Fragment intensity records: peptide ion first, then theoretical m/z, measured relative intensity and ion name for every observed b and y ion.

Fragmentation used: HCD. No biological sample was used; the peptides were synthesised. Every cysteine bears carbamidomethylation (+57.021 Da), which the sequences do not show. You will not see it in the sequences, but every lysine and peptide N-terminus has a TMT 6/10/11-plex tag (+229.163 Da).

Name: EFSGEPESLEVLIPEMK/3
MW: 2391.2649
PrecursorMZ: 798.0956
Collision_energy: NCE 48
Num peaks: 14
359.213 12 b1
376.276 24 y1
506.281 8 b2
507.316 18 y2
593.313 16 b3
636.359 11 y3
650.335 22 b4
733.412 35 y4
779.377 100 b5
846.496 2 y5
876.430 5 b6
1005.473 13 b7
1092.505 11 b8
1334.631 3 b10

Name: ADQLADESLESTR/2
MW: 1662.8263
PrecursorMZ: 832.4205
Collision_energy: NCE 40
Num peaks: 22
175.119 50 y1
276.167 10 y2
301.207 26 b1
363.199 41 y3
416.234 100 b2
492.241 7 y4
544.293 66 b3
605.325 7 y5
657.377 35 b4
692.357 29 y6
728.414 25 b5
821.400 55 y7
843.441 47 b6
936.427 9 y8
972.484 18 b7
1007.464 12 y9
1059.516 17 b8
1120.548 7 y10
1172.600 2 b9
1248.607 15 y11
1301.642 2 b10
1363.634 5 y12

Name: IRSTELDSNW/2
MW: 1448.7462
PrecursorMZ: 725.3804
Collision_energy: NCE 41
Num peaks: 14
205.097 9 y1
343.254 13 b1
408.742 28 b5++
465.285 5 b6++
499.355 8 b2
522.798 100 b7++
566.314 10 b8++
623.335 5 b9++
687.435 4 b4
816.478 31 b5
929.562 9 b6
1044.589 62 b7
1131.621 8 b8
1245.664 9 b9

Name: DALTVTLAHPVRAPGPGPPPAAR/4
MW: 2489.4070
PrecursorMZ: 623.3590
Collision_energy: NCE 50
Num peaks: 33
175.119 59 y1
207.627 2 y4++
246.156 5 y2
256.153 5 y5++
304.679 4 y6++
317.193 2 y3
345.197 64 b1
381.716 3 y8++
414.246 20 y4
416.234 100 b2
458.754 1 y10++
494.272 18 y11++
511.299 22 y5
529.318 92 b3
572.323 3 y12++
576.335 1 b9++
608.352 14 y6
609.354 5 b16+++
621.857 3 y13++
630.366 84 b4
665.373 8 y7
670.383 21 y14++
674.395 2 b11++
729.434 25 b5
738.913 2 y15++
762.426 8 y8
819.447 7 y9
830.482 19 b6
881.497 1 y18++
916.500 21 y10
943.566 3 b7
987.537 8 y11
1014.603 3 b8

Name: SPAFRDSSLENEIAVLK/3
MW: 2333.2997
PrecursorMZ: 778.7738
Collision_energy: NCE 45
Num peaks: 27
317.202 51 b1
376.276 100 y1
394.734 4 b5++
452.248 19 b6++
485.292 37 b3
489.360 69 y2
495.764 3 b7++
539.280 5 b8++
588.428 33 y3
595.822 6 b9++
632.361 23 b4
659.465 43 y4
660.343 22 b10++
717.365 33 b11++
772.549 10 y5
781.886 65 b12++
788.462 4 b5
838.428 15 b13++
873.947 5 b14++
901.592 4 y6
903.489 7 b6
1015.635 2 y7
1077.553 4 b8
1190.637 3 b9
1319.679 7 b10
1433.722 5 b11
1562.765 7 b12

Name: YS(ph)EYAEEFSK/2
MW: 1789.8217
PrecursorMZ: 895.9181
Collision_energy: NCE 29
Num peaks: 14
376.276 71 y1
393.234 100 b1
463.308 53 y2
560.232 29 b2
610.376 72 y3
689.274 19 b3
739.419 60 y4
852.338 32 b4
868.461 63 y5
923.375 22 b5
939.498 73 y6
1102.562 64 y7
1181.460 22 b7
1231.604 82 y8

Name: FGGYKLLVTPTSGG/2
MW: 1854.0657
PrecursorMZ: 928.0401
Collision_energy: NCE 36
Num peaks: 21
133.061 1 y2
220.093 7 y3
321.140 6 y4
377.239 11 b1
418.193 34 y5
434.260 4 b2
491.282 3 b3
519.241 10 y6
619.389 100 b7++
654.345 5 b4
668.923 71 b8++
719.447 52 b9++
767.974 1 b10++
818.497 6 b11++
862.013 2 b12++
1011.603 9 b5
1124.687 12 b6
1237.771 16 b7
1336.839 10 b8
1437.887 5 b9
1478.842 1 y13

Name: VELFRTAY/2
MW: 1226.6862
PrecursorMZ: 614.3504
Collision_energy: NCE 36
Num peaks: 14
182.081 29 y1
253.118 13 y2
329.239 30 b1
354.166 2 y3
437.771 50 b5++
458.281 70 b2
488.295 15 b6++
510.267 4 y4
523.813 22 b7++
571.365 100 b3
657.336 13 y5
718.434 55 b4
770.420 48 y6
899.462 57 y7